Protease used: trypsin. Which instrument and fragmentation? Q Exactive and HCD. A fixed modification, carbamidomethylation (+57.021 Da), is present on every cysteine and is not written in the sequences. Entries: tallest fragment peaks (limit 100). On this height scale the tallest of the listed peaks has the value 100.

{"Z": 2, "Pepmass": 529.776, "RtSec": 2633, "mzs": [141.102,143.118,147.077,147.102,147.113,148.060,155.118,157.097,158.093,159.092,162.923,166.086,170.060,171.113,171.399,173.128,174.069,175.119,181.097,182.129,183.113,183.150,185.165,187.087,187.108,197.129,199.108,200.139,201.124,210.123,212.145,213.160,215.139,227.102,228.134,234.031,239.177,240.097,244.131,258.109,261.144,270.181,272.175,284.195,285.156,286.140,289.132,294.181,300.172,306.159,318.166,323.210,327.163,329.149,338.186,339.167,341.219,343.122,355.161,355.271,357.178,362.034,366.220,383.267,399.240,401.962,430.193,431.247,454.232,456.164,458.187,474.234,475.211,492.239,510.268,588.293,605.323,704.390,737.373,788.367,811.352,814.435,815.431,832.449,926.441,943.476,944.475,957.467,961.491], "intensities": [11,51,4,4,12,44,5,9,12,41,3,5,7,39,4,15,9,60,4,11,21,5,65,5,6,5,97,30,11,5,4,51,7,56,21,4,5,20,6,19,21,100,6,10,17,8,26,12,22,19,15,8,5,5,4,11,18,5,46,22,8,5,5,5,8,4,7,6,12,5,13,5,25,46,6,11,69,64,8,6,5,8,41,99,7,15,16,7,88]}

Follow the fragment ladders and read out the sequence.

The precursor has m/z 529.776 and charge 2+, which gives a neutral mass of 1057.537 Da.

y series read C-terminus first; origin at water plus a proton (19.018):
y1 175.119: +156.101 = R
y2 306.159: +131.040 = M
y3 492.239: +186.080 = W
y4 605.323: +113.084 = L/I
y5 704.390: +99.067 = V
y6 832.449: +128.059 = Q
y7 961.491: +129.042 = E
From the end of the y ladder to the whole peptide (MH+): 97.05 = P

Start at 1.007 (a proton) and follow the b series from the N-terminus:
b2 227.102: +226.095 = a gap that fits E + P (order open)
b3 355.161: +128.059 = Q
b4 454.232: +99.071 = V

The spectrum matches PEQVLWMR, whose calculated mass is 1057.538 Da. The mass differences alone cannot distinguish L from I.

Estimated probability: 99%
Peak labels: 175.119 -> y1; 306.159 -> y2; 492.239 -> y3; 605.323 -> y4; 704.390 -> y5; 832.449 -> y6; 961.491 -> y7; 227.102 -> b2; 355.161 -> b3; 454.232 -> b4; 158.093 -> y1-NH3; 289.132 -> y2-NH3; 475.211 -> y3-NH3; 588.293 -> y4-NH3; 815.431 -> y6-NH3; 943.476 -> y7-H2O; 199.108 -> a2; 327.163 -> a3; 185.165 -> int VL-CO; 200.139 -> int QV-CO; 213.160 -> int VL; 228.134 -> int QV; 240.097 -> int EQ-H2O; 258.109 -> int EQ; 272.175 -> int LW-CO; 300.172 -> int LW; 339.167 -> int EQV-H2O; 341.219 -> int QVL; 357.178 -> int EQV; 399.240 -> int VLW; 159.092 -> W immonium; 944.475 -> y7-H2O+i